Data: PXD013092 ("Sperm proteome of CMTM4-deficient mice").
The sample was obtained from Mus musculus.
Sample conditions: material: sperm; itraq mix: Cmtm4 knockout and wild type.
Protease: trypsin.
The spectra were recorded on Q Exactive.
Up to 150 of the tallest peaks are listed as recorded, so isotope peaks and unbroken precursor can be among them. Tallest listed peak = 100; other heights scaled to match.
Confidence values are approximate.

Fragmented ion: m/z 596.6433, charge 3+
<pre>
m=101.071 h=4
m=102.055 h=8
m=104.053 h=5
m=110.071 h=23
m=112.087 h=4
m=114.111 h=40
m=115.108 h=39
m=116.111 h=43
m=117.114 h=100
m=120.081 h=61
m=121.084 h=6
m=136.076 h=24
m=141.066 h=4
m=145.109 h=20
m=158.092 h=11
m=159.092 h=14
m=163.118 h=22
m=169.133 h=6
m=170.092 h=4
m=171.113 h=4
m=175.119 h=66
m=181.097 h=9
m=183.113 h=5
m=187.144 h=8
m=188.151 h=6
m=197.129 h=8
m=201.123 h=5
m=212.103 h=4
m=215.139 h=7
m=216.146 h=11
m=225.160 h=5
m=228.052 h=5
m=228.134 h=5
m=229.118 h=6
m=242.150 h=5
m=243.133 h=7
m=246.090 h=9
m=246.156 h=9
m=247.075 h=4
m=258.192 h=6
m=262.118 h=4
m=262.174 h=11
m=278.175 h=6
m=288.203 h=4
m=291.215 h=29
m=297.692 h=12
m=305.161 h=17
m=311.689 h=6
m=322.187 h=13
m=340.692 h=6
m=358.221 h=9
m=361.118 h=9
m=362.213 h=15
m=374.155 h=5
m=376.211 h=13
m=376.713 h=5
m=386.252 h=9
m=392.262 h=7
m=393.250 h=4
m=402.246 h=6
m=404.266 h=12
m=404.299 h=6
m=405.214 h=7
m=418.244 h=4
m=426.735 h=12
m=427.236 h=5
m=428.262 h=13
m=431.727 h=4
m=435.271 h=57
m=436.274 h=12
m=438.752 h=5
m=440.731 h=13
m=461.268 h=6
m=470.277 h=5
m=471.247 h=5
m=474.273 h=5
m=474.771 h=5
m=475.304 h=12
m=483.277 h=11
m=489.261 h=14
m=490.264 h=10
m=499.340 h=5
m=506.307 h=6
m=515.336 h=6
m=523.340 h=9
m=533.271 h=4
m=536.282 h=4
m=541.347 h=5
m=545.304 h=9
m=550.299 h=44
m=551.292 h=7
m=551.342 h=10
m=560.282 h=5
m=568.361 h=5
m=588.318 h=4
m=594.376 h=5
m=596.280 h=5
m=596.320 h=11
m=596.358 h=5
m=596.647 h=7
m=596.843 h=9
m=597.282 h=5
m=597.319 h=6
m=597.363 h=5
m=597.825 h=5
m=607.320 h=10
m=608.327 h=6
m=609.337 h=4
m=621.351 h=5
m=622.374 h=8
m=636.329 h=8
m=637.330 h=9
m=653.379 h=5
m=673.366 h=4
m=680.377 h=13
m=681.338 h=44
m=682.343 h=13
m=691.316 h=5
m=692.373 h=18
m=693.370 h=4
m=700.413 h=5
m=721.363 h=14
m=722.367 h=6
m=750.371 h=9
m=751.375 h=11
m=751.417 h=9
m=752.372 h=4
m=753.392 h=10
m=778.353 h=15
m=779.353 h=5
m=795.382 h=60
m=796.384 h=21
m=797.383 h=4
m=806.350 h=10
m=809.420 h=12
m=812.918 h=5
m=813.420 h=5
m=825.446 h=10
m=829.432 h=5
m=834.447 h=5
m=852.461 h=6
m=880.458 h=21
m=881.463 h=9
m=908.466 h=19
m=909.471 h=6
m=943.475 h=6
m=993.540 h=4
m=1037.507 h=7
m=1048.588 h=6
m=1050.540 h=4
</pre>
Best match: no peptide assigned
Precursor neutral mass: 1786.908 Da